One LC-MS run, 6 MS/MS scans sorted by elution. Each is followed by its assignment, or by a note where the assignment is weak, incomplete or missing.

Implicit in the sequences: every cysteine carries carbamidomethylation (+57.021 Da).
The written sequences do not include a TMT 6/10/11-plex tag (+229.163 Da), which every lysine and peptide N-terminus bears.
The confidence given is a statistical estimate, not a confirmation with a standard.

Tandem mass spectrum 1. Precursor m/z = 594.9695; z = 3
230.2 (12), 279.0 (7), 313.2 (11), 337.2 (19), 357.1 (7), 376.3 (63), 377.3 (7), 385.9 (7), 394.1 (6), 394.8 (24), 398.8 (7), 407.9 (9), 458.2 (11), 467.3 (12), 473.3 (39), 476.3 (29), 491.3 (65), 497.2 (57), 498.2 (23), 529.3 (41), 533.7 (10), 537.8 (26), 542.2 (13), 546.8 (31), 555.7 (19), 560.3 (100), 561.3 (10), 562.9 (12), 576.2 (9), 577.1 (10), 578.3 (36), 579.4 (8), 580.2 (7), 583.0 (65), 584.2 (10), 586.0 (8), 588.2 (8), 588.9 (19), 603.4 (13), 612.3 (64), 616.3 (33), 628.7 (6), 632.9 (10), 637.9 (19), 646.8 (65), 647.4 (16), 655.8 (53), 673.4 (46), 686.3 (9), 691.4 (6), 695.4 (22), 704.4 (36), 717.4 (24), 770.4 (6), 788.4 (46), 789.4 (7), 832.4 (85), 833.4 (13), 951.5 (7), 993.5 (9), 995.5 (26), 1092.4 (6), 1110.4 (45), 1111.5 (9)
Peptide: NNASTDYDLS[Dehydrated]DK 50%; alternatively NNASTDYDLSD[Dehydrated]K 35%
Identified fragments under the best match: y(4)^2+ at 337.2 | y(1) at 376.3 | y(1) isotope at 377.3 | y(5)^2+ at 394.8 | b(6)-H2O^2+ at 407.9 | b(2) at 458.2 | y(6)-H2O^2+ at 467.3 | y(6)^2+ at 476.3 | y(2) at 491.3 | b(3) at 529.3 | y(7)^2+ at 533.7 | y(3)-H2O at 542.2 | b(8)-H2O^2+ at 546.8 | b(8)^2+ at 555.7 | y(3) at 560.3 | y(3) isotope at 561.3 | p-H2O^3+ at 588.9 | b(9)-H2O^2+ at 603.4 | b(9)^2+ at 612.3 | b(4) at 616.3 | b(10)-H2O^2+ at 637.9 | b(10)^2+ at 646.8 | y(4) at 673.4 | b(11)-H2O^2+ at 695.4 | b(11)^2+ at 704.4 | b(5) at 717.4 | y(5)-H2O at 770.4 | y(5) at 788.4 | y(5) isotope at 789.4 | b(6) at 832.4 | b(6) isotope at 833.4 | y(6) at 951.5 | b(7) at 995.5 | b(8)-H2O at 1092.4 | b(8) at 1110.4 | b(8) isotope at 1111.5

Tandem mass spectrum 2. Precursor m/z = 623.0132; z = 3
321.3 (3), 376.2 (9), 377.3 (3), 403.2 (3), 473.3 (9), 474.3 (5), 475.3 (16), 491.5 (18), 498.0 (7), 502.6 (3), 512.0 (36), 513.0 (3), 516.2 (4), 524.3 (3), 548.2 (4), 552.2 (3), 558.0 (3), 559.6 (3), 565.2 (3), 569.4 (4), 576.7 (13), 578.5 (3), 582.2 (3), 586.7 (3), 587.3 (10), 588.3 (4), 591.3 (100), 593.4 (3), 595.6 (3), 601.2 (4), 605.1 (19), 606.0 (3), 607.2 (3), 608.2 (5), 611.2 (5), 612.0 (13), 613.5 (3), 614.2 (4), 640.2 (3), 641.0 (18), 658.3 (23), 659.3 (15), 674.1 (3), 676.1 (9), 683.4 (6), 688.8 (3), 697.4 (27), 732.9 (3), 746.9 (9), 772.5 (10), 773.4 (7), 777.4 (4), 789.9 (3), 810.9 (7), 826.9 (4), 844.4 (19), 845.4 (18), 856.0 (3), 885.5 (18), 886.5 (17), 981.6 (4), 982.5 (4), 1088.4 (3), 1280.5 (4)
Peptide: ENVSLLHWAAINNR via the M+1 peak 99%
Stretches of unproven order: E1-N2, V3-L5, N12-R14
Identified fragments: y(3) at 403.2 | b(2) at 473.3 | y(8)^2+ at 491.5 | b(7)^2+ at 512.0 | y(4) at 516.2 | y(5)-H2O at 569.4 | y(5) at 587.3 | y(5) isotope at 588.3 | b(8)^2+ at 605.1 | y(6) at 658.3 | b(10)^2+ at 676.1 | y(12)^2+ at 697.4 | b(5) at 772.5 | y(7) at 844.4 | b(6) at 885.5 | y(8) at 981.6

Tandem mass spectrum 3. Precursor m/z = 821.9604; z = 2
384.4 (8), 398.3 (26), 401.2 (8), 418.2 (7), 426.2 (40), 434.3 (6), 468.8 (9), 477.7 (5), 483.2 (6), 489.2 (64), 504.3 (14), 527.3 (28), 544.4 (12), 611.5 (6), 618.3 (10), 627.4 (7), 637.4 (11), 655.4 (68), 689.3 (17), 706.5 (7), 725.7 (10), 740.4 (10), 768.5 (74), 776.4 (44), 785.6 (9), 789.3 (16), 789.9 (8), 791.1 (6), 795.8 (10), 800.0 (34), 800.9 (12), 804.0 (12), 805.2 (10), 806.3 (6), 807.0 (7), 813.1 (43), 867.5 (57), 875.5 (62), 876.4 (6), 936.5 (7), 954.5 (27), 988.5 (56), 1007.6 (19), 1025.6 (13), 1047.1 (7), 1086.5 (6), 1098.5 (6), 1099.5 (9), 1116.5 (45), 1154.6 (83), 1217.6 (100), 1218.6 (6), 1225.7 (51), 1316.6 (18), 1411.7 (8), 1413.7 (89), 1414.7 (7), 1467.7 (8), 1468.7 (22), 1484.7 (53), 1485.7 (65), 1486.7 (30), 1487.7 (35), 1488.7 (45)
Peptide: PVTQIVSAEAWGR 99%
Precursor error: +1.3 ppm | Stretches of unproven order: none
Identified fragments: a(2) at 398.3 | y(3)-NH3 at 401.2 | y(3) at 418.2 | b(2) at 426.2 | y(4) at 489.2 | b(3) at 527.3 | y(5) at 618.3 | a(4) at 627.4 | b(4)-H2O at 637.4 | b(4) at 655.4 | y(6) at 689.3 | a(5) at 740.4 | b(5) at 768.5 | y(7) at 776.4 | p-H2O^2+ at 813.1 | b(6) at 867.5 | y(8) at 875.5 | y(8) isotope at 876.4 | b(7)-H2O at 936.5 | b(7) at 954.5 | y(9) at 988.5 | b(8)-H2O at 1007.6 | b(8) at 1025.6 | y(10)-H2O at 1098.5 | y(10)-NH3 at 1099.5 | y(10) at 1116.5 | b(9) at 1154.6 | y(11) at 1217.6 | y(11) isotope at 1218.6 | b(10) at 1225.7 | y(12) at 1316.6 | b(11) at 1411.7 | b(12) at 1468.7

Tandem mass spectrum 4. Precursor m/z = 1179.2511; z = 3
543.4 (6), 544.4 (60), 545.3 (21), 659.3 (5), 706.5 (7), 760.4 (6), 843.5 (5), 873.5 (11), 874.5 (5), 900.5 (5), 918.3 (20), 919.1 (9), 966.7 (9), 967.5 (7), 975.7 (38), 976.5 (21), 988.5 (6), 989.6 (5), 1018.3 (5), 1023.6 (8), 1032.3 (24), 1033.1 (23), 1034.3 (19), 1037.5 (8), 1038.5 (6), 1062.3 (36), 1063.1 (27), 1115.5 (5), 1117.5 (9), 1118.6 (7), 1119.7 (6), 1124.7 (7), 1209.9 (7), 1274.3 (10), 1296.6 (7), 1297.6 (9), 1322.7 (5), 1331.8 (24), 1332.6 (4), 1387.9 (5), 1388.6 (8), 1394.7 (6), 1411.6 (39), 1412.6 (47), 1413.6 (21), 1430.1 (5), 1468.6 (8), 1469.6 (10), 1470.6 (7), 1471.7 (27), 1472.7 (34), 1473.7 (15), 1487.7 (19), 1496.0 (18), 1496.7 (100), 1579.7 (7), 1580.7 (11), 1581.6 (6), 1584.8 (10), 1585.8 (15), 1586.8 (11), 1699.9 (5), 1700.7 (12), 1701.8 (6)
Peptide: ELASVNGHSGDDGPPGDDLPSGIEDITDPAK via the M+2 peak 85%; alternatively ELASVN[Deamidated]GHSGDDGPPGDDLPSGIEDITDPAK via the M+1 peak 10%
Stretches of unproven order: E1-A3, S4-N6, G10-D11, P14-D17, P20-I23, P29-K31
Identified fragments under the best match: b(3) at 543.4 | y(3) at 544.4 | y(3) isotope at 545.3 | y(4) at 659.3 | b(12)^2+ at 706.5 | y(5) at 760.4 | b(6) at 843.5 | y(6) at 873.5 | y(6) isotope at 874.5 | b(7) at 900.5 | b(17)^2+ at 918.3 | b(18)^2+ at 975.7 | y(17)-NH3^2+ or y(17)-H2O^2+ at 976.5 | y(7) at 988.5 | b(19)^2+ at 1032.3 | b(8) at 1037.5 | b(8) isotope at 1038.5 | y(19)^2+ at 1062.3 | y(8) at 1117.5 | y(8) isotope at 1118.6 | b(9) at 1124.7 | b(11) at 1296.6 | b(26)^2+ at 1387.9 | b(12) at 1411.6 | b(13) at 1468.6 | y(12) at 1471.7 | b(28)^2+ at 1496.0 | y(28)^2+ at 1496.7 | y(13) at 1584.8 | y(14) at 1699.9

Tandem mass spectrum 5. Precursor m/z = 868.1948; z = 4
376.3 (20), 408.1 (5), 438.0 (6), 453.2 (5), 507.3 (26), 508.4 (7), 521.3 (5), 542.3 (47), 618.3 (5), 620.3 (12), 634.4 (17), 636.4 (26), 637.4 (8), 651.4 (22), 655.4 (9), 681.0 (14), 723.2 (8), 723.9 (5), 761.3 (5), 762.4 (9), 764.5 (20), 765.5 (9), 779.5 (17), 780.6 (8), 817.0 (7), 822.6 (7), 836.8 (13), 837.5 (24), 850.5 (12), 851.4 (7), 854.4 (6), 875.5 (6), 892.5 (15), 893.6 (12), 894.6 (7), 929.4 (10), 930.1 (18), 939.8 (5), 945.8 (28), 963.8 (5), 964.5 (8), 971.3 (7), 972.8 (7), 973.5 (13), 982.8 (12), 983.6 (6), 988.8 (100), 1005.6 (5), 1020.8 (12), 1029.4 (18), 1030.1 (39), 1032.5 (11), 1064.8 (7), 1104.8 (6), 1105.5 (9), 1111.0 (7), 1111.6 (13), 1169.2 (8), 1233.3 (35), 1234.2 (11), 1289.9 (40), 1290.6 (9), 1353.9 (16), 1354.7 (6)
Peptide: N[Deamidated]GKPENNTMNINASIYDEIQQEMK 60%; alternatively NGKPEN[Deamidated]NTMNINASIYDEIQQEMK 10%; alternatively NGKPENN[Deamidated]TMNINASIYDEIQQEMK 10%; alternatively NGKPENNTMN[Deamidated]INASIYDEIQQEMK 5%
Identified fragments under the best match: y(1) at 376.3 | y(2) at 507.3 | y(2) isotope at 508.4 | y(3)-H2O at 618.3 | y(3) at 636.4 | y(3) isotope at 637.4 | y(4) at 764.5 | y(4) isotope at 765.5 | y(5)-NH3 at 875.5 | y(5) at 892.5 | b(13)^2+ at 929.4 | b(14)-NH3^2+ or b(14)-H2O^2+ at 964.5 | b(14)^2+ at 973.5 | y(6) at 1005.6 | b(15)-H2O^2+ at 1020.8 | b(15)^2+ at 1029.4 | b(16)^2+ at 1111.0 | b(18)^2+ at 1233.3 | b(19)^2+ at 1289.9 | b(20)^2+ at 1353.9

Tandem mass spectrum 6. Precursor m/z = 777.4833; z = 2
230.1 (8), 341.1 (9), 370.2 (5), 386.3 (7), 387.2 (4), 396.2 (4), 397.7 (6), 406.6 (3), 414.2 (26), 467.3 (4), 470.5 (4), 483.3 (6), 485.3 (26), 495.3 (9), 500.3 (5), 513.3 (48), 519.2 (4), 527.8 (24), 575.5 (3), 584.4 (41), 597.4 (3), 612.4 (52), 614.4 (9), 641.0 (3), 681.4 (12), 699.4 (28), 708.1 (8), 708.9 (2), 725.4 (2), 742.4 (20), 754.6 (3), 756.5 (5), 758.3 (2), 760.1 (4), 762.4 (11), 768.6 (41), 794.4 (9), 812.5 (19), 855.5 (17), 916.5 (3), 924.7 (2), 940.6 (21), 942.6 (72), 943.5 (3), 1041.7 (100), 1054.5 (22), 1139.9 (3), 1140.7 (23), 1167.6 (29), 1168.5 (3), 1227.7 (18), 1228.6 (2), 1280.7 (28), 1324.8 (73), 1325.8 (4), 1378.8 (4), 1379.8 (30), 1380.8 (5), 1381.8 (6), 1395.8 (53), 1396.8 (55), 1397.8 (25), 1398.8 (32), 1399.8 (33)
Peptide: PSVVSLQNLIVR 99%
Precursor error: +1.1 ppm | Stretches of unproven order: none
Identified fragments: y(3)-NH3 at 370.2 | a(2) at 386.3 | y(3) at 387.2 | b(2)-H2O at 396.2 | b(2) at 414.2 | y(4)-NH3 at 483.3 | a(3) at 485.3 | b(3)-H2O at 495.3 | y(4) at 500.3 | b(3) at 513.3 | a(4) at 584.4 | y(5)-NH3 at 597.4 | b(4) at 612.4 | y(5) at 614.4 | b(5)-H2O at 681.4 | b(5) at 699.4 | y(6)-NH3 at 725.4 | y(6) at 742.4 | p-H2O^2+ at 768.6 | b(6)-H2O at 794.4 | b(6) at 812.5 | y(7) at 855.5 | y(8)-H2O at 924.7 | b(7) at 940.6 | y(8) at 942.6 | y(8) isotope at 943.5 | y(9) at 1041.7 | b(8) at 1054.5 | y(10) at 1140.7 | b(9) at 1167.6 | b(9) isotope at 1168.5 | y(11) at 1227.7 | y(11) isotope at 1228.6 | b(10) at 1280.7 | b(11) at 1379.8 | b(11) isotope at 1380.8

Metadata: Source organism: Homo sapiens. Sample conditions: run type: fraction series; strain: Jurkat; material: cells; health: T-cell acute lymphoblastic leukemia cell line; time: 4 hours; tmt channels: vehicle (DMSO) x3, ALV1 1 µM, ALV2 1 µM; fraction: 6. Protease: trypsin. Run on Orbitrap Fusion Lumos, fragmented with CID. Fragment masses are of low resolution, good to about 0.5 m/z.